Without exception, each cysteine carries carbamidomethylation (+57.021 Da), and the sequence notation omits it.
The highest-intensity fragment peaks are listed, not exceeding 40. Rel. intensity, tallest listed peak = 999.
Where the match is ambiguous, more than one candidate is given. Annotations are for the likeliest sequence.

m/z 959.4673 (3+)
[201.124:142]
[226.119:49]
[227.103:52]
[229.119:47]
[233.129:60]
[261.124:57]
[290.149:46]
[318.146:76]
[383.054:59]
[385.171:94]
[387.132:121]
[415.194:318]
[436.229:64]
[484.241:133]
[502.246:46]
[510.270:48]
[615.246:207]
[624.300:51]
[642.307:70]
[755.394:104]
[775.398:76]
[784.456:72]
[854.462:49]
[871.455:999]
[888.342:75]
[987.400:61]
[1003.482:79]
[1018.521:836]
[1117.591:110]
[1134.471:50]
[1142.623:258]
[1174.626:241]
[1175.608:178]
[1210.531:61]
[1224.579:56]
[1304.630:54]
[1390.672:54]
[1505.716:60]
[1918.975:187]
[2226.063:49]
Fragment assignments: y7 (871.455); y7²⁺ (436.229); y8 (1018.521); y9 (1117.591); y10 (1174.626); y12 (1390.672); y13 (1505.716); b2 (229.119); b5 (502.246); b4-H2O (385.171); b5-H2O (484.241); b8-H2O (755.394); b9-H2O (854.462); a2 (201.124); internal PE (227.103); internal PEC (387.132); internal PECLD (615.246)
Proposed sequence: DISSVLSAVPECLDSEGVFPLEDELR, probability 90%
Molecular formula: C124H198N30O46S | Theoretical neutral mass: 2875.3797 Da | Error: +0.1 ppm | Share of listed intensity explained: 62% | Bond coverage: 8 of 25 | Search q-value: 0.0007 | Protein match: CREB-regulated transcription coactivator 3 isoform X1 (crtc3, A0AC58G0Z9) | Organism: Danio rerio | Measured neutral mass: 2875.380 Da | Order not shown by the fragments: D1-I2, S3-V5, L6-L13, S15-E16, P20-R26

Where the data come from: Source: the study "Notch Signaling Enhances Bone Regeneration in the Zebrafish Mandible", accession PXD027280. The sample analysed here came from Danio rerio. Digest: trypsin. The data come from Q Exactive HF. Peaks come from MaxQuant's processed lists, in which most multiply charged fragments are given as 1+.